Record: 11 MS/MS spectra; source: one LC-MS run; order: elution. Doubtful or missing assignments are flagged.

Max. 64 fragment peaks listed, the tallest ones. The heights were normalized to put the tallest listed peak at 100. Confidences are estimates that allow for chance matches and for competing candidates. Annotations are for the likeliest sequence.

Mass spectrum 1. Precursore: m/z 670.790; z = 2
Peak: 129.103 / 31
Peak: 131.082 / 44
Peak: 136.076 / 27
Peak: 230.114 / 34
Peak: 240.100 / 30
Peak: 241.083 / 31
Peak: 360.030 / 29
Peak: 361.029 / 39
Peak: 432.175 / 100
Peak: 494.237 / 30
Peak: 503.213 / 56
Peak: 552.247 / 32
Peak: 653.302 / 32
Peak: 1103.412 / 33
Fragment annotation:
  230.114 a2+
  240.100 b2-H2O+
  241.083 b2-NH3+
  432.175 y4+
  503.213 y5+
  552.247 b11-H2O++
Possible identities:
  QEASVDAHAPDSN | 60%

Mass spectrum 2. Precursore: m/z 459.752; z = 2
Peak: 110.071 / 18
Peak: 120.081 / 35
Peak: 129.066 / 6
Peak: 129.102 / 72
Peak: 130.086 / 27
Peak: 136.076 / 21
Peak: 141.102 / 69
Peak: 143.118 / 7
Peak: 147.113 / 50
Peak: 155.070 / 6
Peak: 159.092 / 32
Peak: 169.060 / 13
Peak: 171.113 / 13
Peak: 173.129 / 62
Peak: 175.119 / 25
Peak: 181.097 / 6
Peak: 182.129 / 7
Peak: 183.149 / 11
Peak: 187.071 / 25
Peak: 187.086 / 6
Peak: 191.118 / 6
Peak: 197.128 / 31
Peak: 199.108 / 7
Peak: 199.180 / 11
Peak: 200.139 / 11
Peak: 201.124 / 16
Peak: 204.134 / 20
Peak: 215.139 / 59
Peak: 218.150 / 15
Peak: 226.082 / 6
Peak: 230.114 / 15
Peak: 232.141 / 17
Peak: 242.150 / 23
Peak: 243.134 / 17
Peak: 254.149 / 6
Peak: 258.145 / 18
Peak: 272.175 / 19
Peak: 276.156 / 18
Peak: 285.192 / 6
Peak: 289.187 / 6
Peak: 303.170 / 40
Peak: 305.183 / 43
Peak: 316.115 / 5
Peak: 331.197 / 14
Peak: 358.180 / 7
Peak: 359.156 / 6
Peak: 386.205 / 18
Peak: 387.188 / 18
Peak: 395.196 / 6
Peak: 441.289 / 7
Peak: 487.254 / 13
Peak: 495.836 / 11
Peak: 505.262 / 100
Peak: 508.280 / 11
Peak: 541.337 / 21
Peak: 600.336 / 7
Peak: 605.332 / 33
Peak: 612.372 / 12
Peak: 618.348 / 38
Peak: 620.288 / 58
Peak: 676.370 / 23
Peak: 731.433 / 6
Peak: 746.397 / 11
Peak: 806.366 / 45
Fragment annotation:
  129.102 y1-H2O+
  130.086 y1-NH3+
  147.113 y1+
  169.060 b2-H2O+
  187.071 b2+
  258.145 y2-H2O+
  276.156 y2+
  359.156 int. TQE
  386.205 y3-H2O+
  387.188 y3-NH3+
  487.254 y4-H2O+
  505.262 y4+
  600.336 y5-H2O+
  618.348 y5+
  731.433 y6+
Possible identities:
  EGLLTQEK selected as M+1 | 85%
Bonds covered: 5 of 7; Residues whose order the peaks leave open: E1-G2, T5-Q6

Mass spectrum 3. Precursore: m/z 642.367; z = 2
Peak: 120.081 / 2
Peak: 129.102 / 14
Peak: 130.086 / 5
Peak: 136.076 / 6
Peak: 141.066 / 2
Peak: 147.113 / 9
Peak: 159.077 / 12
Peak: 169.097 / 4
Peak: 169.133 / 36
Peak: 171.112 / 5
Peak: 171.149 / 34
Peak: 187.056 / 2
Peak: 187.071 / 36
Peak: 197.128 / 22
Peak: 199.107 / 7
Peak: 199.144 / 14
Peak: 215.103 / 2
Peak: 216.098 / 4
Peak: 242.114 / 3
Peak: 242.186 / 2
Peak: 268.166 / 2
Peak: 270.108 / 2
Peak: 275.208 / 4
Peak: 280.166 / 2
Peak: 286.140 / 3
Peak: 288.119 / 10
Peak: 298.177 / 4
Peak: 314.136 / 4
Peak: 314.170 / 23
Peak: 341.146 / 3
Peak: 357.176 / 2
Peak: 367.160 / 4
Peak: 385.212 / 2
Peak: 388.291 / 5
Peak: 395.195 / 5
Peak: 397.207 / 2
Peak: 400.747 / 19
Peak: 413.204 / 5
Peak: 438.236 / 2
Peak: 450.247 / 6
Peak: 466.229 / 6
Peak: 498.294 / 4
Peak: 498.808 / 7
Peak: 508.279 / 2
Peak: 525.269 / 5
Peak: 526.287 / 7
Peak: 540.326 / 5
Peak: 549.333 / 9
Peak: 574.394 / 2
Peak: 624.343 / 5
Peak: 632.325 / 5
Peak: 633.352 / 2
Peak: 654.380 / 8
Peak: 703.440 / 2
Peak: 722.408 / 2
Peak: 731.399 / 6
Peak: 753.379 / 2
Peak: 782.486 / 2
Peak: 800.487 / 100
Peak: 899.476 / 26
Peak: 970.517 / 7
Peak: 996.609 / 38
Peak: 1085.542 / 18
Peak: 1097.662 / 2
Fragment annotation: -
Possible identities: none found

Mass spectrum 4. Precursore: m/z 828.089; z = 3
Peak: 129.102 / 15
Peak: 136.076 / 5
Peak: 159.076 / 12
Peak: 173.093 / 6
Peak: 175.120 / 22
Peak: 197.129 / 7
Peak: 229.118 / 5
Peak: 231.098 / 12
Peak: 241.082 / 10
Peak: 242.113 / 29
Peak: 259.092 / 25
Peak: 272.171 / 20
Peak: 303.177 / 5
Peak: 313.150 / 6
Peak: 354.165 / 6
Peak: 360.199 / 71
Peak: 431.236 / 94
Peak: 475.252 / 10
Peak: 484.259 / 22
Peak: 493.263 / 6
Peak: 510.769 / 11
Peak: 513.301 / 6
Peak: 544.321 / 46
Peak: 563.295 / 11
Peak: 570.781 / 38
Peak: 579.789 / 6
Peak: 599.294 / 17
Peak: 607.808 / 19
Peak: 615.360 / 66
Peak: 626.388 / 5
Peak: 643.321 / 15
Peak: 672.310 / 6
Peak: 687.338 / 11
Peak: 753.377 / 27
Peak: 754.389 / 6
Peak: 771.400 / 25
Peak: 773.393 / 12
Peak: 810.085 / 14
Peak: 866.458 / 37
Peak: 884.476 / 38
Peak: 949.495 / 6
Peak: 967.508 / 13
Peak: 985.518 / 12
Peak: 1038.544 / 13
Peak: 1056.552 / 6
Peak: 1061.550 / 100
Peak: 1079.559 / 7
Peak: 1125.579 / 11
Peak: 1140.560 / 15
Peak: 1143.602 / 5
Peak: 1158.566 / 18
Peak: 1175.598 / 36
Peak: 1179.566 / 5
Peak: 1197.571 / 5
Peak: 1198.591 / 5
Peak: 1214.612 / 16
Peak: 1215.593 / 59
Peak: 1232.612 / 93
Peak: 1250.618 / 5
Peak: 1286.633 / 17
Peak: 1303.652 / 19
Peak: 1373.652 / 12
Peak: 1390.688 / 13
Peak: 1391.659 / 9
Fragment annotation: -
Possible identities: unidentified

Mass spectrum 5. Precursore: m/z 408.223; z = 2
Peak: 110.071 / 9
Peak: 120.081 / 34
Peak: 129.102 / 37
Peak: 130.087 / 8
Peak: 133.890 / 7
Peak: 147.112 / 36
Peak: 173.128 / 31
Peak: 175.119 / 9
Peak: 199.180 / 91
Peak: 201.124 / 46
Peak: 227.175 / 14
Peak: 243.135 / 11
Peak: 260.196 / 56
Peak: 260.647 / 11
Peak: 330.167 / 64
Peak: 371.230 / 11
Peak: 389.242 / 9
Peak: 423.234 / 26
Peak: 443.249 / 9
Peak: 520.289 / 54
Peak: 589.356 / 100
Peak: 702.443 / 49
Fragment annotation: -
Possible identities: no peptide assigned

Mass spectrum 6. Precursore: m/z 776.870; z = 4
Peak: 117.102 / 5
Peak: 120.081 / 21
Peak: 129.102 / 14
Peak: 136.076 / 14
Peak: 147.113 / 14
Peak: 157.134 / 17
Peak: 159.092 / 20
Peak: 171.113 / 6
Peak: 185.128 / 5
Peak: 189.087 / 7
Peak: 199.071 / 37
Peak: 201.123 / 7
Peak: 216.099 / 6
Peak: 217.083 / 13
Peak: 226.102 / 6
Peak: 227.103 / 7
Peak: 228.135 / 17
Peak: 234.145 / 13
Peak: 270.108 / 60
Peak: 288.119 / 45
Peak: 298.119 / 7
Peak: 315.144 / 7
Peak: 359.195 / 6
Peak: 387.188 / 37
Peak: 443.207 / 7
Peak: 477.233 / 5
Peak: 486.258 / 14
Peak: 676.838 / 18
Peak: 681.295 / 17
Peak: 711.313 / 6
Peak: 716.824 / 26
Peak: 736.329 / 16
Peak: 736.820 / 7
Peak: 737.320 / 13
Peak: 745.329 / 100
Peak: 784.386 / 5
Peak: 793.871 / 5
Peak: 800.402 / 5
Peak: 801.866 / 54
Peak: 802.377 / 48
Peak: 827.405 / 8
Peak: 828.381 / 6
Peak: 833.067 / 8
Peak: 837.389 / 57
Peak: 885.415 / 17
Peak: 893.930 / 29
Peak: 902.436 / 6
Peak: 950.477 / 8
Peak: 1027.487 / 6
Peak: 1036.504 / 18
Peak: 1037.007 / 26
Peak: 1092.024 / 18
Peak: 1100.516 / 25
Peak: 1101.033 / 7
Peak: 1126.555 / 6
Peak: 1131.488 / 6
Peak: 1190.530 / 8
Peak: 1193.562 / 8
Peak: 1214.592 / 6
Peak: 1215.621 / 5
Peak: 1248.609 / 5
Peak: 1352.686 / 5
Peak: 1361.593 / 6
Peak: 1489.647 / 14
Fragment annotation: -
Possible identities: no peptide assigned

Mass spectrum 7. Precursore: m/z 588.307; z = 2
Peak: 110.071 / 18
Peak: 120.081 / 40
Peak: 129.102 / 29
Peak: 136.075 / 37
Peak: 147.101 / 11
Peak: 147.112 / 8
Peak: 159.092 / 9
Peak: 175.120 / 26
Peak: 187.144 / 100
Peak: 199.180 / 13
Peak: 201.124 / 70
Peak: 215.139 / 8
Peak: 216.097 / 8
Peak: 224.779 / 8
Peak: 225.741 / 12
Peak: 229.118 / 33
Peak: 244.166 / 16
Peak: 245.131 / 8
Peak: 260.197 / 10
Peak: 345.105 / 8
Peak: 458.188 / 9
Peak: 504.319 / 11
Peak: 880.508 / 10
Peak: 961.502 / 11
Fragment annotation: -
Possible identities: unassigned

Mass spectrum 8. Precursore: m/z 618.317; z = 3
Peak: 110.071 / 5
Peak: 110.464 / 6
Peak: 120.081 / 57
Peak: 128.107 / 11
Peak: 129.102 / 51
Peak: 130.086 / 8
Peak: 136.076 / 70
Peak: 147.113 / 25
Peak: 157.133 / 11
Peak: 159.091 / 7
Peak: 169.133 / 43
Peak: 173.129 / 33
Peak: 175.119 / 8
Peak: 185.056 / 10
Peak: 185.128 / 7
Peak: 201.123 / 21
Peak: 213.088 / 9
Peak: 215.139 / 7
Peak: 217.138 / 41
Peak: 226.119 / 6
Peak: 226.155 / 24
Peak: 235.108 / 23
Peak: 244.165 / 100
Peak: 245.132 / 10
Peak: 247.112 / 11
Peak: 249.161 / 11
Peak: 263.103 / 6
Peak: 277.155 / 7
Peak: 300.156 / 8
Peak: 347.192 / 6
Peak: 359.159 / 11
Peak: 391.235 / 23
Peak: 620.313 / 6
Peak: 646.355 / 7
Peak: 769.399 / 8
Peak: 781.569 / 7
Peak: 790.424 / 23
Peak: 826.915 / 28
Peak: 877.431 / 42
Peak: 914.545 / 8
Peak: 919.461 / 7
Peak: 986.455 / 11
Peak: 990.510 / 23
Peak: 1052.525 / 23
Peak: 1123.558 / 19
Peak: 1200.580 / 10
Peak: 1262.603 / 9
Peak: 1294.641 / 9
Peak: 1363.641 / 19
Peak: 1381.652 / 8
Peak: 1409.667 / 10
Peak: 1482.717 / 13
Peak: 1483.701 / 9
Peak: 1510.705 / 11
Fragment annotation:
  120.081 F immonium
  129.102 y1-H2O+
  130.086 y1-NH3+
  136.076 Y immonium
  147.113 y1+
  173.129 a2+
  201.123 b2+
  226.155 y2-H2O+
  244.165 y2+
  249.161 int. LY-CO
  277.155 int. LY
  391.235 y3+
  769.399 y12++
  826.915 y13++
  877.431 y14++
Possible identities:
  VTDEVRDELELYFPK | 90%
Bonds covered: 6 of 14; Protein's organism: Solanum lycopersicum; Residues whose order the peaks leave open: E4-Y12

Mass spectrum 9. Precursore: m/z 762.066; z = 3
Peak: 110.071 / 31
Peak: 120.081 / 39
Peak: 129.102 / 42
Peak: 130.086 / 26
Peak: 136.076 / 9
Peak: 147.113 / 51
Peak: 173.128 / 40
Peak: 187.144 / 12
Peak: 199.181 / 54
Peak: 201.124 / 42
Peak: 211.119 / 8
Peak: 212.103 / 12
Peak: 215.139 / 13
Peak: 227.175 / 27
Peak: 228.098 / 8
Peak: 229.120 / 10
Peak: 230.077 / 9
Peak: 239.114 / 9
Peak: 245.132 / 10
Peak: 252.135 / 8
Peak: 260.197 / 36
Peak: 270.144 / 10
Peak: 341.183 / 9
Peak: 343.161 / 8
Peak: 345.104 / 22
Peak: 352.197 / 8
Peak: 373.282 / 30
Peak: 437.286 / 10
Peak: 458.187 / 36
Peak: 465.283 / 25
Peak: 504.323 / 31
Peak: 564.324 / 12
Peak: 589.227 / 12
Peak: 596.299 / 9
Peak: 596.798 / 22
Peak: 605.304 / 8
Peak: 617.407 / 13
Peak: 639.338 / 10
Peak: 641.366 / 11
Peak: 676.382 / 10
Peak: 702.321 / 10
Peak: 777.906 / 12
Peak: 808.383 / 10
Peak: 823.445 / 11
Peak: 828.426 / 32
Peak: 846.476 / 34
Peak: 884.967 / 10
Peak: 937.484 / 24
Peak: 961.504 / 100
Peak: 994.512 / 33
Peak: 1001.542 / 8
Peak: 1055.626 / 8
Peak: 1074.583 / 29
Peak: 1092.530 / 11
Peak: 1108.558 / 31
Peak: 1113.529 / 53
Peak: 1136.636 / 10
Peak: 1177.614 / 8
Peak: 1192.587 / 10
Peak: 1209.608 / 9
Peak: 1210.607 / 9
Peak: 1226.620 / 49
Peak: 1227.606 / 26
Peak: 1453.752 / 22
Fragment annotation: -
Possible identities: not identified

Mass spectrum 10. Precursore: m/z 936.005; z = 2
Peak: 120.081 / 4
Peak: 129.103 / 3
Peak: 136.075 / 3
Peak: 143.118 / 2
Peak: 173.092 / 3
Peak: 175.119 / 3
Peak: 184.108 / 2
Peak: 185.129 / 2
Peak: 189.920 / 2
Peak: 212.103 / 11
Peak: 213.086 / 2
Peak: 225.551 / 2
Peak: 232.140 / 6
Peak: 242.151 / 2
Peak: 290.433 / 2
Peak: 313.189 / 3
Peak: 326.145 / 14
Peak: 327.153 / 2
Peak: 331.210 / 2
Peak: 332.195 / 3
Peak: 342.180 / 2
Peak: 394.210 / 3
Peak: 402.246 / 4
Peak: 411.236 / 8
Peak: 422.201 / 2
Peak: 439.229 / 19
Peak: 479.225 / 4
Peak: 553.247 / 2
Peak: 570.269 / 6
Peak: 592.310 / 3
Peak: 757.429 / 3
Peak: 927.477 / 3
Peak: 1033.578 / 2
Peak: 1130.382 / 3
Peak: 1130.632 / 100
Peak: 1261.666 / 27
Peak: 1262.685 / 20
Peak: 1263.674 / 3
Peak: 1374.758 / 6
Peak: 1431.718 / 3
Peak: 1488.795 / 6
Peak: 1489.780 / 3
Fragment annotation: -
Possible identities: no reliable match

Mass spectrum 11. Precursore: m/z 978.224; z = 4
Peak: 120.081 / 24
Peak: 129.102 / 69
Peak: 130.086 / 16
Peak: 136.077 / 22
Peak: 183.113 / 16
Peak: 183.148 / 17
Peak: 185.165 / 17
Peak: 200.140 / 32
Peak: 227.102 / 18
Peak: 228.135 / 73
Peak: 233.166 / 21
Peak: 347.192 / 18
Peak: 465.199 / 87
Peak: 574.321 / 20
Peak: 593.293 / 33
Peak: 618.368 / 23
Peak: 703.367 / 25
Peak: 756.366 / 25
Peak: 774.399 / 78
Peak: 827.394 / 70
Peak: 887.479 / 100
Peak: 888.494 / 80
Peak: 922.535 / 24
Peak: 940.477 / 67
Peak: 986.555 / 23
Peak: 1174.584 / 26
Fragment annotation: -
Possible identities: no confident match

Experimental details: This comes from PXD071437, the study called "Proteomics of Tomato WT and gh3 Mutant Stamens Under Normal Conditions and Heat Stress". Sample source (organism): Solanum lycopersicum. The sample: strain: Micro-Tom; material: stamens from 10 mm floral buds. Digestion of the proteins employed trypsin. Source instrument: Q Exactive.